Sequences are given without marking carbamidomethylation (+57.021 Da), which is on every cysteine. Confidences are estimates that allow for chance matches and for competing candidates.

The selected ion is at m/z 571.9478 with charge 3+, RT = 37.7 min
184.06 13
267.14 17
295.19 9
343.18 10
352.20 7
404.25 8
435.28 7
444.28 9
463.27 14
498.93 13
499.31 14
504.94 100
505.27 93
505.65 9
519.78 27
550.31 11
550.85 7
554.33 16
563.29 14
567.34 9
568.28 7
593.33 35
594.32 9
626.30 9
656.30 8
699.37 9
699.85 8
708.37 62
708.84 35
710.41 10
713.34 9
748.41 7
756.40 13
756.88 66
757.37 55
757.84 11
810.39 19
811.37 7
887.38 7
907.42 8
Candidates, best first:
1) (carb)-SAPPTRGPPPSYGGSSR: likely, 80%
Annotation:
- 184.06: b2-H2O
- 404.25: b8(2+)
- 463.27: y5
- 504.94: y15(3+)
- 626.30: y6
- 699.37: y14-H2O(2+)
- 708.37: y14(2+)
- 710.41: b7
- 713.34: y7
- 756.88: y15(2+)
- 810.39: y8
- 811.37: y8 M+1
- 887.38: b9-NH3
- 907.42: y9

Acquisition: Species: Homo sapiens. The proteins were cleaved with trypsin. MS instrument: Orbitrap Fusion Lumos | fragmentation: HCD. Low-resolution MS/MS; allow 0.5 m/z on fragment masses.